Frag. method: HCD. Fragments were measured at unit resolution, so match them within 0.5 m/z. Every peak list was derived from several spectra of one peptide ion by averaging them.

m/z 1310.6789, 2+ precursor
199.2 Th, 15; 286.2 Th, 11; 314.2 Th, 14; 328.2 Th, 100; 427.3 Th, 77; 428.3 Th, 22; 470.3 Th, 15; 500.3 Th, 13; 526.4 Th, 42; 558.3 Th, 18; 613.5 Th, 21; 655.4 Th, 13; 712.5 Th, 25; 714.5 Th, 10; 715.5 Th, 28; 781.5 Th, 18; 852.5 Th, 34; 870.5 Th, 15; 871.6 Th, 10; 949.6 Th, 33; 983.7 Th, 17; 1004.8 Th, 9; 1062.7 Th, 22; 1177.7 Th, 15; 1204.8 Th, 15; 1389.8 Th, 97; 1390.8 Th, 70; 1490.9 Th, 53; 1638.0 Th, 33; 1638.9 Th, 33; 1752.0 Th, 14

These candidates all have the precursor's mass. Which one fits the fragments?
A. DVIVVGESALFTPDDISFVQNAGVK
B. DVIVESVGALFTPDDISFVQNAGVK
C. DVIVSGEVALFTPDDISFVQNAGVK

Answer: A

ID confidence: 0.99
Matched peaks:
286.2	y3-NH3
328.2	b3
427.3	b4
428.3	b4 iso1
470.3	y5-H2O
526.4	b5
712.5	b7
715.5	y7
781.5	b8-H2O
852.5	b9-H2O
870.5	b9
871.6	b9 iso1
949.6	y9
983.7	b10
1062.7	y10
1177.7	y11
1389.8	y13
1390.8	y13 iso1
1490.9	y14
1638.0	y15
1638.9	y15 iso1